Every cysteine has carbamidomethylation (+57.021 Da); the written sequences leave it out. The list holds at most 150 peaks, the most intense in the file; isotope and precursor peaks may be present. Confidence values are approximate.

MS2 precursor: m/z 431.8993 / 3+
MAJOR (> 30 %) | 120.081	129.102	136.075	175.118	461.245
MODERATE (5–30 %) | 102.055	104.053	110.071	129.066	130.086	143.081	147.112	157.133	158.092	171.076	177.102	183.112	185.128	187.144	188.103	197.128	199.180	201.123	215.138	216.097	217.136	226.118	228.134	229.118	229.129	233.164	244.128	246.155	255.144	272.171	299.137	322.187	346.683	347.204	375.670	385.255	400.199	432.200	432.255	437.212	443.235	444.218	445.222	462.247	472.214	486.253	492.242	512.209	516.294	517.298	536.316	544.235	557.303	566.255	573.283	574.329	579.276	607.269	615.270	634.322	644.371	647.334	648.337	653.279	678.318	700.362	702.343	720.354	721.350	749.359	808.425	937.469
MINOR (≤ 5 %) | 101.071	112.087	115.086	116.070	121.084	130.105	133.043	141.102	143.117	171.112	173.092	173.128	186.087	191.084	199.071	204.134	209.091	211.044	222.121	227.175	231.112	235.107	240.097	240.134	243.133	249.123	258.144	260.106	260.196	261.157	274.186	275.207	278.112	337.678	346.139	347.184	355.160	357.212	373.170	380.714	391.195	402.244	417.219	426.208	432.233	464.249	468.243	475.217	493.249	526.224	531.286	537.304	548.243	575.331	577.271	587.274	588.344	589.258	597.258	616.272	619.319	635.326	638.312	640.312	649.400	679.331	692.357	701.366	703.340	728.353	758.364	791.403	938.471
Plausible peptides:
* LDKESFINTAR | very strong
Modifications: none; Monoisotopic mass: 1292.6725 Da; Precursor mass error: +2.8 ppm; Source protein: Tight junction protein ZO-1-like isoform X1 (LOC116307187, A0A6P8J083); Residues: 853-863; Measured neutral mass: 1292.676 Da; Order not shown by the fragments: L1-D2
Assignments:
175.118,y1+
246.155,y2+
347.204,y3+
461.245,y4+
574.329,y5+
808.425,y7+
937.469,y8+
229.118,b2+
357.212,b3+
486.253,b4+
573.283,b5+
720.354,b6+
417.219,b7++
158.092,y1-NH3+
229.129,y2-NH3+
443.235,y4-H2O+
444.218,y4-NH3+
222.121,y4-H2O++
557.303,y5-NH3+
791.403,y7-NH3+
468.243,b4-H2O+
702.343,b6-H2O+
201.123,a2+
692.357,a6+
355.160,internal-DKE-H2O
373.170,internal-DKE
492.242,internal-KESF
102.055,immonium E
112.087,immonium R-NH3
120.081,immonium F
121.084,immonium F isotope
445.222,y4-NH3+ isotope
462.247,y4+ isotope
493.249,internal-KESF isotope
575.331,y5+ isotope
703.340,b6-H2O+ isotope
938.471,y8+ isotope

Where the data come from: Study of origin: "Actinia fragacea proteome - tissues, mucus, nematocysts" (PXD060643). This sample is of Actinia fragacea origin. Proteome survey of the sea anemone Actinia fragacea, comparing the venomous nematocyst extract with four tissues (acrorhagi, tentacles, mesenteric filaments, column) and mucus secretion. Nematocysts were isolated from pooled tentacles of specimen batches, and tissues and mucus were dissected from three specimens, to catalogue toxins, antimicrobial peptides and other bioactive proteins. Sample details: material: nematocysts; extract: SDT buffer protein extract, trypsin digest. Digestion: trypsin. Tandem mass spectra were obtained on Q Exactive HF.